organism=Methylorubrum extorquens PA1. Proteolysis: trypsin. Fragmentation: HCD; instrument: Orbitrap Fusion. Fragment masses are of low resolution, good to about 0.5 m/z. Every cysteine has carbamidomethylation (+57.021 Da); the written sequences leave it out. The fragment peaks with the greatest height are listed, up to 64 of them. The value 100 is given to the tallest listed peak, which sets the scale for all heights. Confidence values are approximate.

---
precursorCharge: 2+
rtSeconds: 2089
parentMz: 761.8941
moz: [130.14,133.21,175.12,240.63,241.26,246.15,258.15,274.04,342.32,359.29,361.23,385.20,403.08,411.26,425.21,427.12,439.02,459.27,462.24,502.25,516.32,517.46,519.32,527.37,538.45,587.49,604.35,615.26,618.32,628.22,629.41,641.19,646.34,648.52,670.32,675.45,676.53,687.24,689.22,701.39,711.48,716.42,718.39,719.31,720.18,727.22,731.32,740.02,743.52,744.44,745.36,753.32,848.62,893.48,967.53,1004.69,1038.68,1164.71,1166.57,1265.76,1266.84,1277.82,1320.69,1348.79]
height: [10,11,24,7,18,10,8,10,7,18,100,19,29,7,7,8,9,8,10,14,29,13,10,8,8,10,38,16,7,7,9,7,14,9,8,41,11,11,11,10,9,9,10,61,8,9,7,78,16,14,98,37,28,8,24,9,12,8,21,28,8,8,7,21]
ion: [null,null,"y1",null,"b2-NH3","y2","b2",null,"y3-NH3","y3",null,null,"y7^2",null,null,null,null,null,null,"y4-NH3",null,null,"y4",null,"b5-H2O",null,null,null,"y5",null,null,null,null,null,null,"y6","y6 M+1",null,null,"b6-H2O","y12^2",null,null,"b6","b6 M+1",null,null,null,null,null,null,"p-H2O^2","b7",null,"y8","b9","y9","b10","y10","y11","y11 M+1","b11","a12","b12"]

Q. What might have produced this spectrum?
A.
#1 TRVQAYEGVCIAR (high, 99%)